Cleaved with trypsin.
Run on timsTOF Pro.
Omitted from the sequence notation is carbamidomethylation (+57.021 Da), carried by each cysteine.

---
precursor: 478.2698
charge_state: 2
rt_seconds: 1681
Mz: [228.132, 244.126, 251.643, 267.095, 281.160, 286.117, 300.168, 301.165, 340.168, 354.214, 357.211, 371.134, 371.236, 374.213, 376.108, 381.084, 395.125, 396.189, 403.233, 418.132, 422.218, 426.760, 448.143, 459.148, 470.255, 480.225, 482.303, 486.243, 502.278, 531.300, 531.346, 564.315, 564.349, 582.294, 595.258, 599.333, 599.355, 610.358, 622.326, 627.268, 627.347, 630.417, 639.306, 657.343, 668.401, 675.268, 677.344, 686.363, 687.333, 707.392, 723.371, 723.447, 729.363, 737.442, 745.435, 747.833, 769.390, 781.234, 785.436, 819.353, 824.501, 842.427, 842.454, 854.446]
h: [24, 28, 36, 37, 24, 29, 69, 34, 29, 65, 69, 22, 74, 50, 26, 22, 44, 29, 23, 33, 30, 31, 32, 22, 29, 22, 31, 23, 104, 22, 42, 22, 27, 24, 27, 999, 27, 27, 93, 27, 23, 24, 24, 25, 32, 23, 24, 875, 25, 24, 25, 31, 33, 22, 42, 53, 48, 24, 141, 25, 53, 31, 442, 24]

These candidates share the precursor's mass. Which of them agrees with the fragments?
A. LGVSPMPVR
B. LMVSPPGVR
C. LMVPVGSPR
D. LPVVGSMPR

Candidate A: LGVSPMPVR. Ion matches (b and y): 9 for A, 1 for B, 1 for C and 1 for D.

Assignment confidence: secure
Interpreted peaks: 244.126: internal-GVS, 251.643: y4++, 300.168: y5++, 354.214: y3-NH3, 357.211: b4, 371.236: y3, 502.278: y4, 582.294: y5-NH3, 599.333: y5, 686.363: y6, 785.436: y7, 842.454: y8